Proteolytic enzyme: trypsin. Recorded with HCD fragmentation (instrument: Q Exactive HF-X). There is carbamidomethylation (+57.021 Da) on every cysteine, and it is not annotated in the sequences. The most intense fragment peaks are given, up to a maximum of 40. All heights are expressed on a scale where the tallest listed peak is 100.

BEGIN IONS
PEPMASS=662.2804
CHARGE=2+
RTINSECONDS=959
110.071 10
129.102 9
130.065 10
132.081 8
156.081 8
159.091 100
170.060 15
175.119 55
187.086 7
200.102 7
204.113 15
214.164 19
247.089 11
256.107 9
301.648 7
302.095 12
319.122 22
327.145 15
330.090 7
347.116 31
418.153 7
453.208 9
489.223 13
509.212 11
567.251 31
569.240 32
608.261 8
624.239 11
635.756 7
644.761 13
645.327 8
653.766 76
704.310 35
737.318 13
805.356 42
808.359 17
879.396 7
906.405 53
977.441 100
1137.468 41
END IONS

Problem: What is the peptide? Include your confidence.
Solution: WCATTHNYDR
Posterior probability: 0.99
Close rivals: n/a

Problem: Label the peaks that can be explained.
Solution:
m/z 159.091: W immonium
m/z 977.441: y8
m/z 653.766: parent-NH3^2
m/z 175.119: y1
m/z 906.405: y7
m/z 805.356: y6
m/z 1137.468: y9
m/z 704.310: y5
m/z 569.240: y9^2
m/z 347.116: b2
m/z 567.251: y4
m/z 319.122: a2
m/z 489.223: y8^2
m/z 110.071: H immonium
m/z 453.208: y3
m/z 418.153: b3

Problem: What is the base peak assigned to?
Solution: Peak m/z 159.091 -> W immonium: the immonium ion of tryptophan.

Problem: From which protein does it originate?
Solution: Hepatocyte growth factor activator (hgfac.L, A0A974DXW0), residues 82 to 91.